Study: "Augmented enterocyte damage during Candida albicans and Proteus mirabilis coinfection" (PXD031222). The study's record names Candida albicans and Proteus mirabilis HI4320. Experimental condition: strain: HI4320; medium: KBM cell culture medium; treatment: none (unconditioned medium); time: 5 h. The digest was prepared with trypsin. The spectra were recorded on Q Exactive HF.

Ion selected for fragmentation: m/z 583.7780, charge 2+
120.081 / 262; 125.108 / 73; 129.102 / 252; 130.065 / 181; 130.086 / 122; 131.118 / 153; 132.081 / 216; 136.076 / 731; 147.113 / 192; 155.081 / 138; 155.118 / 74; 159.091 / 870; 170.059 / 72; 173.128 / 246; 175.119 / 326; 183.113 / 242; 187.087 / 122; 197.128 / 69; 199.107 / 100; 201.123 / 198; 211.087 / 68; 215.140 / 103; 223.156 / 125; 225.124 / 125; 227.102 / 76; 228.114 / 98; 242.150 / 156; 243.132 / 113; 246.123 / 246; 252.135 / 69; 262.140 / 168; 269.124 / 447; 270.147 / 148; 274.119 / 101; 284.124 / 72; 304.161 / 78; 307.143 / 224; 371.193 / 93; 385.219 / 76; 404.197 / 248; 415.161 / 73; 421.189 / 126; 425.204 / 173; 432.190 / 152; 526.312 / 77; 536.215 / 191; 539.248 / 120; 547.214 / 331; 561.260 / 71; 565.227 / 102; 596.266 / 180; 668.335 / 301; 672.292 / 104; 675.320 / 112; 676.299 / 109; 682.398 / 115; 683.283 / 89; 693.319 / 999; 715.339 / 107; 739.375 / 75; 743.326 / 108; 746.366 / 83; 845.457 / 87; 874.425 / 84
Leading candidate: LSSWPGNYDK [99%]
Chemical formula: C53H75N13O17
Monoisotopic mass: 1165.5404 Da
Error: +0.9 ppm
Taxon: Proteus mirabilis
Measured neutral mass: 1165.541 Da
Order not fixed by the main ion series: L1-S2, S3-W4
Assignments: 129.10 y1-H2O+; 130.09 y1-NH3+; 136.08 Y immonium; 147.11 y1+; 155.08 internal-PG; 159.09 W immonium; 173.13 a2+; 183.11 b2-H2O+; 201.12 b2+; 246.12 internal-SW-CO; 262.14 y2+; 269.12 internal-PGN; 270.15 b3-H2O+; 274.12 internal-SW; 425.20 y3+; 432.19 internal-PGNY; 539.25 y4+; 547.21 internal-PGNYD; 596.27 y5+; 676.30 y6-NH3+; 693.32 y6+
Looks chimeric with: REVPADAYYGVHTLR/3 at m/z 582.97, with 175.12 y1+; 385.22 b3+; 526.31 y4+; 668.34 b6+; 682.40 y6+; 739.38 b7+; 845.46 y7+